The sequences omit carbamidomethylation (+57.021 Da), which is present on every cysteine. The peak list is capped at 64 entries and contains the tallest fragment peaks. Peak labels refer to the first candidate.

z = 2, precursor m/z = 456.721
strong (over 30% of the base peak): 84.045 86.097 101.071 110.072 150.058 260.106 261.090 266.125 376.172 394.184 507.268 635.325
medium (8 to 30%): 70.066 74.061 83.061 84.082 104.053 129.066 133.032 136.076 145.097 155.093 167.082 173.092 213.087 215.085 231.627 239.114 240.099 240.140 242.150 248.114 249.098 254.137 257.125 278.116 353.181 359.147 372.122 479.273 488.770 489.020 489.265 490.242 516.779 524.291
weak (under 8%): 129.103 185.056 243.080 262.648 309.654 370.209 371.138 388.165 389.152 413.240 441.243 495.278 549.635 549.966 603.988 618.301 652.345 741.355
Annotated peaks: 150.058 is y1 +M | 278.116 is y2 +Q | 266.125 is b2 +HQ | 394.184 is b3 +Q | 507.268 is b4 +L | 254.137 is b4(2+) | 635.325 is b5 +Q | 260.106 is y2-H2O | 261.090 is y2-NH3 | 388.165 is y3-H2O | 389.152 is y3-NH3 | 248.114 is b2-H2O | 249.098 is b2-NH3 | 376.172 is b3-H2O | 490.242 is b4-NH3 | 618.301 is b5-NH3 | 309.654 is b5-NH3(2+) | 479.273 is a4 | 242.150 is internal QL | 257.125 is internal QQ | 370.209 is internal QQL | 84.045 is imm(Q-NH3) | 86.097 is imm(L/I) | 101.071 is imm(Q) | 104.053 is imm(M) | 110.072 is imm(H)
Proposed peptide: HQQLQQM, probability 0.98
Modified residues: none
Explained intensity: 69%
From protein: E3 ubiquitin-protein ligase TRIM33 (TRIM33, Q9UPN9)
Residues: 528-534
Organism: Homo sapiens
Termini: one end was not made by the enzyme

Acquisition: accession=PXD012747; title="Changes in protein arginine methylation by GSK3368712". Taxon: Homo sapiens. Proteins were proteolysed with trypsin. Fragmented by HCD.